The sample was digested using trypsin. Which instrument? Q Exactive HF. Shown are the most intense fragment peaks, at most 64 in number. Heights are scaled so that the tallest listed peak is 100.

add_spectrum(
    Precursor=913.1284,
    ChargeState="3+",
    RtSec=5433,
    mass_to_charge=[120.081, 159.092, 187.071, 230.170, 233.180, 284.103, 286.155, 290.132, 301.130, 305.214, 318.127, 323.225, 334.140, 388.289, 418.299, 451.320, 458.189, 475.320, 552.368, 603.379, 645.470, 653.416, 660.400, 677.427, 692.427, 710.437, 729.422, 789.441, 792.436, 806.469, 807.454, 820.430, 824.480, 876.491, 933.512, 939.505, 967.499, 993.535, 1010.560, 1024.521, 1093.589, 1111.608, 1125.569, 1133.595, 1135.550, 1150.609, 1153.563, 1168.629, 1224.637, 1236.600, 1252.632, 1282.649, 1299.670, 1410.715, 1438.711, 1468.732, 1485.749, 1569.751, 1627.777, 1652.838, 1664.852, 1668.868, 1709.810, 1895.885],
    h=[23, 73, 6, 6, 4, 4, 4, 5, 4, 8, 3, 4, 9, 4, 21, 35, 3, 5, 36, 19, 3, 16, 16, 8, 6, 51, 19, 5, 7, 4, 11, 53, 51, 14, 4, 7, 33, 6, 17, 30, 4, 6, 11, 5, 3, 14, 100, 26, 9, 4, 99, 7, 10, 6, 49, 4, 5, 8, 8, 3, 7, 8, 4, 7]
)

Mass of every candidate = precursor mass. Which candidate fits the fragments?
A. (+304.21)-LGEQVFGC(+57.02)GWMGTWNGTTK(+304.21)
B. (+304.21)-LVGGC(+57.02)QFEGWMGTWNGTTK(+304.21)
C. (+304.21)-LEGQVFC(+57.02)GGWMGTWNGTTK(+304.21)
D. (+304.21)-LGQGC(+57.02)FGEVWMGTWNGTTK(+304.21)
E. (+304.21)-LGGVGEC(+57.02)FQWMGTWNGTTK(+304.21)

D, namely (+304.21)-LGQGC(+57.02)FGEVWMGTWNGTTK(+304.21). Ion types: b and y; matched: 15 for A, 14 for B, 14 for C, 21 for D and 15 for E.

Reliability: confident
Fragment ions: 1153.563 [b8]; 1252.632 [b9]; 159.092 [W immonium]; 820.430 [b5]; 710.437 [y4]; 824.480 [y5]; 1438.711 [b10]; 552.368 [y2]; 451.320 [y1]; 967.499 [b6]; 1024.521 [b7]; 1168.629 [y8]; 120.081 [F immonium]; 418.299 [b1]; 603.379 [b3]; 1010.560 [y6]; 660.400 [b4]; 653.416 [y3]; 1150.609 [y8-H2O]; 807.454 [y5-NH3]; 1125.569 [a8]; 1299.670 [y9]; 334.140 [FGE internal]; 1224.637 [a9]; 305.214 [whole tag]; 1569.751 [b11]; 792.436 [a5]; 939.505 [a6]; 1895.885 [b14-H2O]; 1282.649 [y9-NH3]; 1111.608 [y7]; 692.427 [y4-H2O]; 993.535 [y6-NH3]; 187.071 [GE internal]; 1410.715 [a10]; 1485.749 [y10]; 475.320 [b2]; 290.132 [WM-CO internal]; 806.469 [y5-H2O]; 286.155 [VW internal]; 1468.732 [y10-NH3]; 1709.810 [b13-H2O]; 301.130 [WN internal]; 1093.589 [y7-H2O]; 318.127 [WM internal]; 1135.550 [b8-H2O]